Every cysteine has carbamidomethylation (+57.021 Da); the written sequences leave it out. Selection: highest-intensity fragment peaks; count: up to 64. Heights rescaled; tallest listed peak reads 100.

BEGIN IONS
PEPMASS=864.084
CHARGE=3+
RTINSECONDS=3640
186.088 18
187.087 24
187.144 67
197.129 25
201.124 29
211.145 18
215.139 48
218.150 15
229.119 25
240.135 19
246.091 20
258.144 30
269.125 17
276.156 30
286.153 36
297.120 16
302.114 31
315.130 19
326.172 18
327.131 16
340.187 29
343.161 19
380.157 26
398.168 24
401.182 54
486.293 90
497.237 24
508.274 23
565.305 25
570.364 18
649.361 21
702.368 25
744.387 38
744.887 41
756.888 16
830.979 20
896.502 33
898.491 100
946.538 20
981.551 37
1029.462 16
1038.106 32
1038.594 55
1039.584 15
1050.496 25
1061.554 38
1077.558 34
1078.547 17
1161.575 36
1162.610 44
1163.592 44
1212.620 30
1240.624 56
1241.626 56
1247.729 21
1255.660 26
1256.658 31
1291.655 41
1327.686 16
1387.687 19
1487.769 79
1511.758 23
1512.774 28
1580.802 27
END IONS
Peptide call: VWDLNMESQPVETYPVHNYLR
Estimated confidence: highly likely, 90%
Modifications: none
Formula: C117H172N30O35S
Calculated mass: 2589.2322 Da
Share of listed intensity explained: 28%
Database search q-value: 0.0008
Observed mass: 2589.230 Da
Interpreted peaks: b2 286.15; int. PVE 326.17; int. DLN 343.16; b3 401.18; y4 565.31; y5 702.37; y12^2 744.39; y12^2 isotope 744.89; y7 898.49; y8 1061.55; y9 1162.61; y10 1291.66; y12 1487.77

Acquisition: The proteins underwent trypsin digestion. Dissociation method: HCD.